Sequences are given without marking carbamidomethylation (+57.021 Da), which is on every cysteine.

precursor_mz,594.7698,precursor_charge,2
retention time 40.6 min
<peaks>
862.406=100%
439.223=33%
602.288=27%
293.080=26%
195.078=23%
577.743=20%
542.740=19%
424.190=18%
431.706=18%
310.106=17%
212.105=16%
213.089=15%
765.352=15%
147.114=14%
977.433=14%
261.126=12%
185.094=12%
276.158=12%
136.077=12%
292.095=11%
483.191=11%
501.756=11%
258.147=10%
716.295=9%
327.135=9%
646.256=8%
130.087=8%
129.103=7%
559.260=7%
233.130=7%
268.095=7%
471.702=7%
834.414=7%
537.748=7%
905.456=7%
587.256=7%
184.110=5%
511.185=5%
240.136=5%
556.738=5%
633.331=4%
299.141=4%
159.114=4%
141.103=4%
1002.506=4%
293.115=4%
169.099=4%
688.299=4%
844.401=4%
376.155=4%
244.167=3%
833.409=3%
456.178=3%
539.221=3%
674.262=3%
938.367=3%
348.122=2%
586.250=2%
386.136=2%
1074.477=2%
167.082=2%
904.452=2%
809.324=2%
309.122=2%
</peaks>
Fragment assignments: 147.11 (y1), 276.16 (y2), 439.22 (y3), 602.29 (y4), 765.35 (y5), 862.41 (y6), 431.71 (y6^2), 977.43 (y7), 537.75 (y8^2), 212.11 (b2), 327.14 (b3), 424.19 (b4), 587.26 (b5), 129.10 (y1-18), 130.09 (y1-17), 258.15 (y2-18), 844.40 (y6-18), 195.08 (b2-17), 309.12 (b3-18), 310.11 (b3-17), 184.11 (a2), 299.14 (a3), 559.26 (a5), 586.25 (precursor-17^2), 185.09 (int PD-28), 213.09 (int PD), 233.13 (int PY-28), 261.13 (int PY), 293.12 (int YE), 376.16 (int DPY), 456.18 (int YYE), 539.22 (int DPYY), 716.30 (int PYYYE), 136.08 (imm(Y))
Call: NPDPYYYEK [99%]
Formula: C56H73N11O18; Calculated monoisotopic mass: 1187.5135 Da; Precursor error: +9.7 ppm; Share of listed intensity explained: 70%; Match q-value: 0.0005; Observed mass: 1187.525 Da; Order not shown by the fragments: none

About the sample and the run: The sample was digested using trypsin. The spectra come from Orbitrap Fusion Lumos, and fragmentation was by HCD.